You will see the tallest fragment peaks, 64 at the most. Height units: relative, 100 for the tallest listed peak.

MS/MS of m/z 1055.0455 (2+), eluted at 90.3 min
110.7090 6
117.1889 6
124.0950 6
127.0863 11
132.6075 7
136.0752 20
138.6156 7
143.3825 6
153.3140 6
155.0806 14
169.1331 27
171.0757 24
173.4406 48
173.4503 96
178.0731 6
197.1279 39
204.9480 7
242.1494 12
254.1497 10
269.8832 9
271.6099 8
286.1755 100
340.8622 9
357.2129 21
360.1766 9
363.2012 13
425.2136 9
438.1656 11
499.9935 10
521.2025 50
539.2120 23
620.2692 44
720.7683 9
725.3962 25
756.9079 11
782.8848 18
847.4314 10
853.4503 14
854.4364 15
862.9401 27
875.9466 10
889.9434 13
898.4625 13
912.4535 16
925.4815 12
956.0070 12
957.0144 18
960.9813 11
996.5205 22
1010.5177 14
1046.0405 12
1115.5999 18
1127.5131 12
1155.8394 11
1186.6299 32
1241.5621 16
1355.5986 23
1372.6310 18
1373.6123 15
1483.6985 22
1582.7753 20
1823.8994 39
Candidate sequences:
  (pyro)-QYYTVFDRANNKVGLAPVA (prob. 0.99)
PTMs: cyclisation to pyroglutamate on the N-terminus | Molecular formula: C97H145N25O28 | Monoisotopic mass: 2108.0691 Da | Precursor mass error: +3.5 ppm | Explained intensity: 41% | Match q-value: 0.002 | Source protein: Pepsin A (PGA, P00791) | Protein's organism: Sus scrofa | Measured neutral mass: 2108.076 Da
Peak assignments:
110.7090 6 n/a
117.1889 6 n/a
124.0950 6 n/a
127.0863 11 n/a
132.6075 7 n/a
136.0752 20 Y immonium
138.6156 7 n/a
143.3825 6 n/a
153.3140 6 n/a
155.0806 14 n/a
169.1331 27 n/a
171.0757 24 n/a
173.4406 48 n/a
173.4503 96 n/a
178.0731 6 n/a
197.1279 39 n/a
204.9480 7 n/a
242.1494 12 internal GLA
254.1497 10 n/a
269.8832 9 n/a
271.6099 8 n/a
286.1755 100 y3
340.8622 9 n/a
357.2129 21 y4
360.1766 9 n/a
363.2012 13 n/a
425.2136 9 n/a
438.1656 11 b3
499.9935 10 n/a
521.2025 50 b4-H2O
539.2120 23 b4
620.2692 44 b5-H2O
720.7683 9 n/a
725.3962 25 n/a
756.9079 11 n/a
782.8848 18 b13-H2O^2+
847.4314 10 n/a
853.4503 14 n/a
854.4364 15 n/a
862.9401 27 n/a
875.9466 10 n/a
889.9434 13 n/a
898.4625 13 n/a
912.4535 16 b16^2+
925.4815 12 n/a
956.0070 12 n/a
957.0144 18 n/a
960.9813 11 b17^2+
996.5205 22 n/a
1010.5177 14 b18^2+
1046.0405 12 p-H2O^2+
1115.5999 18 n/a
1127.5131 12 b9
1155.8394 11 n/a
1186.6299 32 n/a
1241.5621 16 b10
1355.5986 23 b11
1372.6310 18 n/a
1373.6123 15 n/a
1483.6985 22 b12
1582.7753 20 b13
1823.8994 39 b16

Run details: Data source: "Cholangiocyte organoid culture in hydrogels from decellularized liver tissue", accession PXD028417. Origin (species): Homo sapiens. Experimental condition: run type: medium control; material: liver extracellular matrix hydrogel without cells; medium: human liver extracellular matrix hydrogel. Protease: trypsin. Fragmentation by HCD; spectra measured on Orbitrap Fusion.